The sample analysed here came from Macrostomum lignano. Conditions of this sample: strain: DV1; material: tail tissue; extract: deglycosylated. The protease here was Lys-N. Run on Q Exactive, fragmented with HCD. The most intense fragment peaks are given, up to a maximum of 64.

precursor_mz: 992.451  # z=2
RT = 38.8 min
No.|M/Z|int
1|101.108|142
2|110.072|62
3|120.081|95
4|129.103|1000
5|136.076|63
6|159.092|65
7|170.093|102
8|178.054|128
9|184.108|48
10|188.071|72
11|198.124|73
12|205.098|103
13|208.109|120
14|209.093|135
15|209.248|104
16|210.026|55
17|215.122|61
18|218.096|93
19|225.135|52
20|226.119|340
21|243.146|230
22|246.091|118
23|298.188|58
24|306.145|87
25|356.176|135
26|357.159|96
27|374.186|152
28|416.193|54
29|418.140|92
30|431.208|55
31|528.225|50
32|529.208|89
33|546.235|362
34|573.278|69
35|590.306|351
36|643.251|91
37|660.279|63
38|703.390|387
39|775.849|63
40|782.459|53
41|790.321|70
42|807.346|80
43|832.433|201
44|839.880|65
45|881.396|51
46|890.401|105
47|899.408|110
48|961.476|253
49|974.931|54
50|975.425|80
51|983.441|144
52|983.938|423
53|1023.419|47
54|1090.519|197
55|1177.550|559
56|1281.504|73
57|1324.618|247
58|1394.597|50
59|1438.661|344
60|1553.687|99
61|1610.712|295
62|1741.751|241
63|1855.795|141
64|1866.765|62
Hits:
1. KNMGDNFSEEEIRQTW - 0.99
Mods: none | Formula: C84H126N24O30S | Calculated monoisotopic mass: 1982.8792 Da | Share of listed intensity explained: 74% | Bonds covered: 15 of 15 | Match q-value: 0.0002 | Measured neutral mass: 1982.887 Da | Order not fixed by the main ion series: none
Annotated peaks: 101.108: a1 | 120.081: immonium F | 159.092: immonium W | 205.098: y1 | 218.096: internal-NM-CO | 225.135: b2-H2O | 226.119: b2-NH3 | 243.146: b2 | 246.091: internal-NM | 306.145: y2 | 356.176: b3-H2O | 357.159: b3-NH3 | 374.186: b3 | 416.193: y3-H2O | 418.140: internal-NMGD | 431.208: b4 | 528.225: b5-H2O | 529.208: b5-NH3 | 546.235: b5 | 573.278: y4-NH3 | 590.306: y4 | 643.251: b6-NH3 | 660.279: b6 | 703.390: y5 | 775.849: b13++ | 790.321: b7-NH3 | 807.346: b7 | 832.433: y6 | 839.880: b14++ | 881.396: b15-H2O++ | 890.401: b15++ | 961.476: y7 | 983.441: p-H2O++ | 983.938: p-NH3++ | 1023.419: b9 | 1090.519: y8 | 1177.550: y9 | 1281.504: b11 | 1324.618: y10 | 1394.597: b12 | 1438.661: y11 | 1553.687: y12 | 1610.712: y13 | 1741.751: y14 | 1855.795: y15